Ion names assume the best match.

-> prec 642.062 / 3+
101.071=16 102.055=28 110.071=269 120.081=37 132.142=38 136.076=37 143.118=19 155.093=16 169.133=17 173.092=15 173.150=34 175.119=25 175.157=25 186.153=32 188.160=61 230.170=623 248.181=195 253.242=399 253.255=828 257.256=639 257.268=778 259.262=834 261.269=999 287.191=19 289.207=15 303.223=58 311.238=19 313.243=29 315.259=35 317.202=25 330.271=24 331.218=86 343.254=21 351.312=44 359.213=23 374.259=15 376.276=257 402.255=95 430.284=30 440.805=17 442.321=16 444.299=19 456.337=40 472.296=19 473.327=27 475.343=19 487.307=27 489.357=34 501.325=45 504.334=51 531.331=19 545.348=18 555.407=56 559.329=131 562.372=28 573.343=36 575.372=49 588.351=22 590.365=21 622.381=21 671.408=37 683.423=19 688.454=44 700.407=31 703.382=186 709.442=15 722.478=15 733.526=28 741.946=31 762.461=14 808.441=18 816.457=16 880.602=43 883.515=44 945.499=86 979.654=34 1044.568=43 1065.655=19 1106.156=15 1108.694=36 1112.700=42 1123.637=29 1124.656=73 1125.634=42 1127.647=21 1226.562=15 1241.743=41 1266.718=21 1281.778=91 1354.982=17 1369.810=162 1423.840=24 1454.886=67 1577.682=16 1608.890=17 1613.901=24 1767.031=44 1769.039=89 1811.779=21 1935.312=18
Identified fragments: 376.276 [y(1) +K[TMT6plex]] | 733.526 [y(2) +K[TMT6plex]] | 880.602 [y(3) +F] | 440.805 [y(3)^2] | 979.654 [y(4) +V] | 1108.694 [y(5) +E] | 1423.840 [y(8) +SDI] | 331.218 [b(1) +[TMT6plex]-T] | 402.255 [b(2) +A] | 501.325 [b(3) +V] | 588.351 [b(4) +S] | 703.382 [b(5) +D] | 816.457 [b(6) +I] | 945.499 [b(7) +E] | 1044.568 [b(8) +V] | 303.223 [a(1)] | 374.259 [a(2)] | 473.327 [a(3)] | 102.055 [imm(E)] | 120.081 [imm(F)] | 230.170 [intact tag]
Possible sequences:
- [TMT6plex]-TAVSDIEVFK[TMT6plex]K[TMT6plex]: 90%
Modifications: a TMT 6/10/11-plex tag on the N-terminus, a TMT 6/10/11-plex tag on K10 and a TMT 6/10/11-plex tag on K11 | Molecular formula: C80[13C]12H153N16[15N]3O24 | Monoisotopic mass: 1923.1649 Da | Cleavages seen: 10 of 10 | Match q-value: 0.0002 | Taxon: Mytilus galloprovincialis
Likely also present: [TMT6plex]-SLEPVK[TMT6plex]EQLHQELAQK[TMT6plex]/4 at m/z 641.88, with 430.284 [b(2)] | 504.334 [y(2)] | 575.372 [y(3)] | 688.454 [y(4)] | 1112.700 [b(6)] | 1241.743 [b(7)]

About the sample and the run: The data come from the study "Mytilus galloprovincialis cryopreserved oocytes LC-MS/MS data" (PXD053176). This one is from Mytilus galloprovincialis. Experimental condition: material: oocytes; multiplexed conditions: seawater control, DMSO 1.5 M, ethylene glycol 1.5 M, each cryoprotectant with flash freezing or monitored slow freezing; fraction: 6. The peptides result from digestion with trypsin. Which instrument? LTQ Orbitrap Elite.